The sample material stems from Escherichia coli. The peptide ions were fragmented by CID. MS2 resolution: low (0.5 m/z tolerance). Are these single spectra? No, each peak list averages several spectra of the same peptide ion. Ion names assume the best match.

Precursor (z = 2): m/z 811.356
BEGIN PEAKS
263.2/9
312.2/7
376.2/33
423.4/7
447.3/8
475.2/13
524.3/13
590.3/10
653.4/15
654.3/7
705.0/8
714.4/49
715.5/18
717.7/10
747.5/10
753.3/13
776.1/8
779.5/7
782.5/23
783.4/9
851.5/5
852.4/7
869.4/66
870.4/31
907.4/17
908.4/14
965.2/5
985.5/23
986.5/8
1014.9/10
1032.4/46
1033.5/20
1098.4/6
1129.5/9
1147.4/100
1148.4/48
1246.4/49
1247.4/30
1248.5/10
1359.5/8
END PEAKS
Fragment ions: y3 +FTR = 423.4 | y4 +T = 524.3 | y5 +E = 653.4 | y6 +E = 782.5 | y7 +S = 869.4 | y8 +Y = 1032.4 | y9 +D = 1147.4 | y10 +V = 1246.4 | y11 +L = 1359.5 | b2 +M(ox)D = 263.2 | b3 +L = 376.2 | b4 +V = 475.2 | b5 +D = 590.3 | b6 +Y = 753.3 | b9 +SEE = 1098.4 | y7-H2O = 851.5 | y7-NH3 = 852.4 | y9-H2O = 1129.5 | a4 = 447.3 | y5 13C = 654.3 | y6 13C = 783.4 | y7 13C = 870.4 | y8 13C = 1033.5 | y9 13C = 1148.4 | y10 13C = 1247.4
Top hit: M(ox)DLVDYSEETFTR
P(correct): 0.99
Modifications: oxidation on M1; Intensity explained: 74%; Bond coverage: 9 of 12; Protein: Sulfate adenylyltransferase subunit 1 (cysN, P23845); Protein's organism: Escherichia coli; Residues whose order the peaks leave open: M1-D2, F11-R13